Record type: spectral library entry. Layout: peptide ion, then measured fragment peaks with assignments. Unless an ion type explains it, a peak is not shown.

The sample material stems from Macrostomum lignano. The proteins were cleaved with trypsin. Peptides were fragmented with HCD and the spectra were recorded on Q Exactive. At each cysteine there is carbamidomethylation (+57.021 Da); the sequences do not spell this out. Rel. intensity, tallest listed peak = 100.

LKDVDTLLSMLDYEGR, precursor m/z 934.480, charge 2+
m/z 102.055 I 22 (imm. E), m/z 136.076 I 100 (imm. Y), m/z 158.092 I 18 (y(1)-NH3), m/z 175.119 I 34 (y(1)), m/z 232.141 I 51 (y(2)),
m/z 242.187 I 49 (b(2)), m/z 339.202 I 19 (b(3)-H2O), m/z 357.215 I 54 (b(3)), m/z 361.184 I 20 (y(3)), m/z 524.247 I 81 (y(4)),
m/z 752.356 I 19 (y(6)), m/z 883.394 I 23 (y(7)), m/z 970.430 I 99 (y(8)), m/z 1083.514 I 80 (y(9)), m/z 1196.601 I 38 (y(10)),
m/z 1297.646 I 44 (y(11)), m/z 1412.672 I 49 (y(12)), m/z 1511.729 I 25 (y(13)), m/z 1626.781 I 32 (y(14))
Reliability: firm

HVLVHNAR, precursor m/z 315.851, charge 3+
m/z 110.072 I 100 (imm. H), m/z 112.087 I 2 (imm. R-NH3), m/z 158.092 I 4 (y(1)-NH3), m/z 175.119 I 13 (y(1)), m/z 185.165 I 8 (internal VL-CO),
m/z 186.087 I 2 (internal NA), m/z 209.140 I 14 (a(2)), m/z 213.160 I 4 (internal VL), m/z 229.130 I 2 (y(2)-NH3), m/z 237.135 I 17 (b(2)),
m/z 246.156 I 7 (y(2)), m/z 249.133 I 12 (y(4)(2+)), m/z 252.109 I 2 (internal HN), m/z 298.666 I 3 (y(5)(2+)), m/z 332.208 I 18 (b(3)-H2O),
m/z 343.173 I 5 (y(3)-NH3), m/z 350.219 I 13 (b(3)), m/z 360.199 I 23 (y(3)), m/z 421.292 I 3 (a(4)), m/z 449.287 I 7 (b(4)),
m/z 480.230 I 2 (y(4)-NH3), m/z 497.258 I 13 (y(4)), m/z 596.327 I 6 (y(5))
Reliability: firm

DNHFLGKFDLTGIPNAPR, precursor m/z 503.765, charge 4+
m/z 110.072 I 49 (imm. H), m/z 120.081 I 54 (imm. F), m/z 141.102 I 5 (internal AP-CO), m/z 158.092 I 8 (y(1)-NH3), m/z 169.097 I 4 (internal AP),
m/z 175.119 I 25 (y(1)), m/z 184.108 I 7 (internal PN-CO), m/z 186.123 I 4 (internal GK), m/z 187.144 I 4 (internal LT-CO), m/z 197.128 I 4 (internal LT-H2O),
m/z 201.124 I 31 (internal DL-CO), m/z 212.104 I 32 (internal PN), m/z 215.139 I 3 (internal LT), m/z 229.118 I 9 (internal DL), m/z 235.107 I 4 (internal FD-CO),
m/z 255.145 I 38 (y(2)-NH3), m/z 261.160 I 4 (internal FL), m/z 263.102 I 9 (internal FD), m/z 269.143 I 21 (y(5)-NH3(2+)), m/z 272.172 I 24 (y(2)),
m/z 277.656 I 99 (y(5)(2+)), m/z 283.139 I 13 (internal PNA), m/z 285.134 I 5 (internal HF), m/z 318.181 I 5 (internal FLG), m/z 326.181 I 7 (y(3)-NH3),
m/z 339.140 I 6 (a(3)), m/z 343.209 I 30 (y(3)), m/z 349.126 I 16 (b(3)-H2O), m/z 350.108 I 10 (b(3)-NH3), m/z 367.136 I 38 (b(3)),
m/z 440.226 I 15 (y(4)-NH3), m/z 457.252 I 65 (y(4)), m/z 486.207 I 4 (a(4)), m/z 514.204 I 16 (b(4)), m/z 537.276 I 7 (y(5)-NH3),
m/z 537.753 I 6 (b(9)(2+)), m/z 554.305 I 100 (y(5)), m/z 627.286 I 11 (b(5)), m/z 684.308 I 8 (b(6))
Reliability: firm

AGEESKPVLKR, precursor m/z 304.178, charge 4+
m/z 101.072 I 5 (a(2)), m/z 102.056 I 29 (imm. E), m/z 112.087 I 4 (imm. R-NH3), m/z 129.066 I 7 (b(2)), m/z 158.092 I 3 (y(1)-NH3),
m/z 175.119 I 46 (y(1)), m/z 208.653 I 3 (y(3)(2+)), m/z 276.521 I 3 (y(7)(3+)), m/z 286.188 I 4 (y(2)-NH3), m/z 306.713 I 31 (y(5)(2+)),
m/z 370.761 I 8 (y(6)(2+)), m/z 399.272 I 3 (y(3)-NH3), m/z 414.277 I 6 (y(7)(2+)), m/z 416.298 I 32 (y(3)), m/z 469.793 I 30 (y(8)-H2O(2+)),
m/z 478.798 I 8 (y(8)(2+)), m/z 515.367 I 14 (y(4)), m/z 534.315 I 4 (y(9)-H2O(2+)), m/z 595.394 I 5 (y(5)-NH3), m/z 612.420 I 100 (y(5))
Reliability: firm

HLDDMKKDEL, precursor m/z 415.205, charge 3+
m/z 102.056 I 6 (imm. E), m/z 104.053 I 26 (imm. M), m/z 110.072 I 100 (imm. H), m/z 132.102 I 21 (y(1)), m/z 217.082 I 3 (internal DE-CO),
m/z 223.156 I 38 (a(2)), m/z 243.134 I 8 (y(2)-H2O), m/z 244.128 I 4 (internal KD), m/z 245.077 I 4 (internal DE), m/z 251.150 I 43 (b(2)),
m/z 257.198 I 4 (internal KK), m/z 260.143 I 3 (internal MK), m/z 344.145 I 5 (internal LDD), m/z 348.167 I 15 (b(3)-H2O), m/z 366.177 I 13 (b(3)),
m/z 372.224 I 3 (internal KKD), m/z 373.172 I 3 (internal KDE), m/z 382.205 I 17 (y(6)(2+)), m/z 463.194 I 4 (b(4)-H2O), m/z 481.205 I 54 (b(4)),
m/z 492.235 I 4 (b(8)(2+)), m/z 501.270 I 5 (internal KKDE), m/z 503.266 I 3 (internal DMKK), m/z 504.267 I 12 (y(4)), m/z 556.756 I 3 (b(9)(2+)),
m/z 612.246 I 5 (b(5)), m/z 632.361 I 16 (y(5)), m/z 740.340 I 3 (b(6))
Reliability: firm